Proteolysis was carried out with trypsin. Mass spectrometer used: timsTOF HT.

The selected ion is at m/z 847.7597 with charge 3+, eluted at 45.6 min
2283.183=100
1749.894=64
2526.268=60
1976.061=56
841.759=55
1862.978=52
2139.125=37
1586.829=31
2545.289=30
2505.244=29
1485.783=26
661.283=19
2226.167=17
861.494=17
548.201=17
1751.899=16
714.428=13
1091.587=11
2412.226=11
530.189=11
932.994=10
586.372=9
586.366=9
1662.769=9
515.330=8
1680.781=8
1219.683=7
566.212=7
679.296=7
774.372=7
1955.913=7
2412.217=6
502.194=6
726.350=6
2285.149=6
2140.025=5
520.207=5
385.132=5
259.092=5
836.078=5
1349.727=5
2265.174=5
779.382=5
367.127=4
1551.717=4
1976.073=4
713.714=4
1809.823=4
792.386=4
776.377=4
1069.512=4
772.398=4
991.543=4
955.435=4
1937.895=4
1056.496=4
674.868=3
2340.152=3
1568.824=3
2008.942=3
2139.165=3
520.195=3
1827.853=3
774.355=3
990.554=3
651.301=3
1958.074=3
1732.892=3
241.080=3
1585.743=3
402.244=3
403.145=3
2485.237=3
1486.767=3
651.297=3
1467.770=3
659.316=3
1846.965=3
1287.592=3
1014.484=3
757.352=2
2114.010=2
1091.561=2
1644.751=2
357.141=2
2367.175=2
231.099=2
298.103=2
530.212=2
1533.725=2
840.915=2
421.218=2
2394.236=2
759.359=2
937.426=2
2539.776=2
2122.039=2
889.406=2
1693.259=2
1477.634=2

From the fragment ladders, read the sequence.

The precursor m/z of 847.7597 at charge 3+ translates to a neutral mass of 2540.257 Da.

The y series is read from the C-terminus and starts from water plus a proton (19.018):
y(n) 402.244: +383.226 = a stretch that the mass alone does not identify
y(n) 515.330: +113.086 = L/I
y(n) 586.366: +71.036 = A
y(n) 714.428: +128.062 = Q
y(n) 861.494: +147.066 = F
y(n) 990.554: +129.060 = E
y(n) 1091.587: +101.033 = T
y(n) 1219.683: +128.096 = K
y(n) 1485.783: +266.100 = possibly E + H (order not shown)
y(n) 1586.829: +101.046 = T
y(n) 1749.894: +163.065 = Y
y(n) 1862.978: +113.084 = L/I
y(n) 1976.061: +113.083 = L/I
y(n) 2139.125: +163.064 = Y
y(n) 2226.167: +87.042 = S
y(n) 2283.183: +57.016 = G
y(n) 2412.217: +129.034 = E
Difference between MH+ and the last y ion: 129.05 = E

b series | from N-terminus | start H+ (1.007):
b2 259.092: +258.085 = perhaps E + E
b4 403.145: +144.053 = possibly G + S (order not shown)
b5 566.212: +163.067 = Y
b6 679.296: +113.084 = L/I
b7 792.386: +113.090 = L/I
b8 955.435: +163.049 = Y
b9 1056.496: +101.061 = T
b(n) 1680.781: +624.285 = a stretch that the mass alone does not identify
b(n) 1827.853: +147.072 = F
b(n) 1955.913: +128.060 = Q
b(n) 2140.025: +184.112 = possibly A + L/I (order not shown)
Delta mass, final b ion to full peptide (MH+ minus water): 383.23 = a stretch that the mass alone does not identify

Reading, N- to C-terminus: EEGSYLLYT[266.100 Da]KTEFQAL[383.226 Da] (unresolved stretches are given as masses). I and L are not distinguished.

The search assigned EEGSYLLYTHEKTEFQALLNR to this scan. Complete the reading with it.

266.100: HE, 266.102 by calculation
383.226: LNR, 383.228 by calculation
Whole peptide: calculated 2540.255 Da, measured 2540.257.

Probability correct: 99%
Peak assignments:
- a2, 231.099
- b2-H2O, 241.080
- b2, 259.092
- b3-H2O, 298.103
- b4-H2O, 385.132
- y3, 402.244
- b4, 403.145
- y4, 515.330
- b5-H2O, 548.201
- b5, 566.212
- y5, 586.366
- a6, 651.301
- b6-H2O, 661.283
- y11^2, 674.868
- b6, 679.296
- y6, 714.428
- b7-H2O, 774.372
- b13^2, 776.377
- b7, 792.386
- parent-H2O^3, 841.759
- y7, 861.494
- b8-H2O, 937.426
- b8, 955.435
- y8, 990.554
- b9, 1056.496
- y9, 1091.587
- y10, 1219.683
- y12-H2O, 1467.770
- y12, 1485.783
- b13-H2O, 1533.725
- b13, 1551.717
- y13-H2O, 1568.824
- y13, 1586.829
- b14-H2O, 1662.769
- b14, 1680.781
- y14-NH3, 1732.892
- y14, 1749.894
- b15-H2O, 1809.823
- b15, 1827.853
- y15, 1862.978
- b16-H2O, 1937.895
- b16, 1955.913
- y16-H2O, 1958.074
- y16, 1976.061
- b17-H2O, 2008.942
- b18-H2O, 2122.039
- y17, 2139.125
- b18, 2140.025
- y18, 2226.167
- y19-H2O, 2265.174
- y19, 2283.183
- b20, 2367.175
- y20-H2O, 2394.236
- y20, 2412.217